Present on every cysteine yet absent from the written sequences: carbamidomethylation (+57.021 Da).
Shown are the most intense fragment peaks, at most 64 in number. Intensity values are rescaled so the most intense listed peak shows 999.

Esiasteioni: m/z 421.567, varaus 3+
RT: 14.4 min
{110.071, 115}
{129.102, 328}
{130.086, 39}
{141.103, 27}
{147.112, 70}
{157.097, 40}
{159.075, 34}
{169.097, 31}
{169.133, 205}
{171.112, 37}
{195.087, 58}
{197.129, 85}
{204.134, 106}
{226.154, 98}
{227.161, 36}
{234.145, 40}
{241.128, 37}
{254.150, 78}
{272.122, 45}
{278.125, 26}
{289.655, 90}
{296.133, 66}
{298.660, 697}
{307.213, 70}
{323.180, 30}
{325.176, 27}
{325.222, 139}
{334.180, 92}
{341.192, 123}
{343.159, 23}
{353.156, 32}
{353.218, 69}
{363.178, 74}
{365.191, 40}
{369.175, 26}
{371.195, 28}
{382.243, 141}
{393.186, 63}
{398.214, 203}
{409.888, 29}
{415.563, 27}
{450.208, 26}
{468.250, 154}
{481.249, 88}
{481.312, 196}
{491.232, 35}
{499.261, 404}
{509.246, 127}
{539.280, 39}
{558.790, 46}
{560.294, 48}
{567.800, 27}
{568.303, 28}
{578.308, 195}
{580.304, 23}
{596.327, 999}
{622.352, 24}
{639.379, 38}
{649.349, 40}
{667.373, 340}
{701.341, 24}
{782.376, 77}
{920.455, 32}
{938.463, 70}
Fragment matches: 147.112 y1, 204.134 y2, 341.192 y3, 398.214 y4, 499.261 y5, 298.660 y6 2+, 334.180 y7 2+, 782.376 y8, 938.463 y10, 567.800 y12 2+, 226.154 b2, 325.222 b3, 382.243 b4, 481.312 b5, 667.373 b7, 558.790 b12 2+, 129.102 y1-H2O, 130.086 y1-NH3, 323.180 y3-H2O, 481.249 y5-H2O, 241.128 y5-H2O 2+, 578.308 y6-H2O, 289.655 y6-H2O 2+, 325.176 y7-H2O 2+, 920.455 y10-H2O, 307.213 b3-H2O, 639.379 a7, 415.563 precursor-H2O 3+, 141.103 internal-AP-CO, 157.097 internal-VG, 159.075 internal-TG, 169.097 internal-AP, 169.133 internal-PV-CO, 195.087 internal-GH, 197.129 internal-PV, 254.150 internal-PVG, 272.122 internal-GVD, 278.125 internal-TGH-H2O, 296.133 internal-TGH, 343.159 internal-GVDA, 353.156 internal-TGHG, 353.218 internal-PVGV, 393.186 internal-PTGH, 450.208 internal-PTGHG, 539.280 internal-PVGVDA, 110.071 Imm-H, 568.303 y12 2+ 13C
Likeliest peptide: KPVGVDAPTGHGK
Confidence: 99%
Alternatives: none found
Modifications: none
Molecular formula: C55H91N17O17
Theoretical neutral mass: 1261.6779 Da
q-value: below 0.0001
Order not fixed by the main ion series: none

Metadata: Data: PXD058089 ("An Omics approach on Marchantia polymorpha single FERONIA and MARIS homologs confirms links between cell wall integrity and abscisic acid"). Organism of origin: Marchantia polymorpha. Sample details: run type: fraction series; material: thallus with rhizoids; pooled conditions: Tak-1, Tak-2, Mpfer-1, Mpmri-1; extract: strong cation exchange fractionation; fraction: SCX fraction 8. The proteins underwent trypsin digestion. Instrument and fragmentation method: Q Exactive Plus, HCD.